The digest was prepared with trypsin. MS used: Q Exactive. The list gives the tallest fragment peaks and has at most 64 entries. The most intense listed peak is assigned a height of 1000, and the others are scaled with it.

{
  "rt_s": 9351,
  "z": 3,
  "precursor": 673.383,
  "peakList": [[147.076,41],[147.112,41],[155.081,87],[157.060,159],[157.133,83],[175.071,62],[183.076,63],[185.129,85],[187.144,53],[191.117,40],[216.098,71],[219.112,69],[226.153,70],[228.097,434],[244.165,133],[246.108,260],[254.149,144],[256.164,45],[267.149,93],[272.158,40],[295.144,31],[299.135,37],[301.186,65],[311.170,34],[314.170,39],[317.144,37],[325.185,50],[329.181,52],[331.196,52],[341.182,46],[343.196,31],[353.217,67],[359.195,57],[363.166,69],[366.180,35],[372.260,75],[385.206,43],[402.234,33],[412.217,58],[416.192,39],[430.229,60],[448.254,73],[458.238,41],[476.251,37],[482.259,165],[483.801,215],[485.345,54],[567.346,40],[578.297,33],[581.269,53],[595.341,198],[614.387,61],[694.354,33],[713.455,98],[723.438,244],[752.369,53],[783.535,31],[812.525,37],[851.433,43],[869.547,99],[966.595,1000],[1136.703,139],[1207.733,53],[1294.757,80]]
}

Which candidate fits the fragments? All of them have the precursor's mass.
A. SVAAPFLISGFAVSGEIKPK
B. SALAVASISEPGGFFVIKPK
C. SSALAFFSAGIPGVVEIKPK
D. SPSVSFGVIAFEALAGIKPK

SSALAFFSAGIPGVVEIKPK, choice C.

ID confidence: firm, 99%
Annotated peaks:
a2	147.076
y1	147.112
int. PG	155.081
b2-H2O	157.060
int. AL-CO	157.133
b2	175.071
int. AL	185.129
int. AF-CO	191.117
int. SAG	216.098
int. AF	219.112
y2-H2O	226.153
b3-H2O	228.097
y2	244.165
b3	246.108
int. PGV	254.149
int. ALA	256.164
int. FF-CO	267.149
int. SAL	272.158
int. FF	295.144
int. GIPG	325.185
int. SAGI	329.181
a4	331.196
b4-H2O	341.182
int. SALA	343.196
int. PGVV	353.217
b4	359.195
int. FSAG	363.166
int. AFF	366.180
y3	372.260
int. GVVE	385.206
a5	402.234
b5-H2O	412.217
b5	430.229
int. PGVVE	482.259
y9^2+	483.801
y4	485.345
int. PGVVEI	595.341
y5	614.387
y6	713.455
y7	812.525
y8	869.547
y9	966.595
y11	1136.703
y12	1207.733